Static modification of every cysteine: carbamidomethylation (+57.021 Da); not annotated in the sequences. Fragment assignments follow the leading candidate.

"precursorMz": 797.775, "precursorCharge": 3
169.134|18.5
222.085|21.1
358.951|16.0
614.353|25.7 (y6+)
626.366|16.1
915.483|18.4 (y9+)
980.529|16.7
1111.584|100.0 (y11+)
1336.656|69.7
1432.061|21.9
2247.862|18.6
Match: TAKPEPAKTEVKPVEATPVAEAK
P(correct): 60%
Other candidates: another sequence or form 40%
Measured neutral mass: 2390.303 Da

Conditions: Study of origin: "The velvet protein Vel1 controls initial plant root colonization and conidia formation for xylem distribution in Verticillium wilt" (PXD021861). Organism: Verticillium dahliae JR2. Sample details: strain: JR2; material: mycelium; medium: potato dextrose medium; time: 72 h growth; extract: GFP-Trap affinity pull-down. Enzyme: trypsin. Instrument of acquisition: Q Exactive HF. Fragment m/z values are singly charged equivalents where a charge could be assigned, and as recorded otherwise.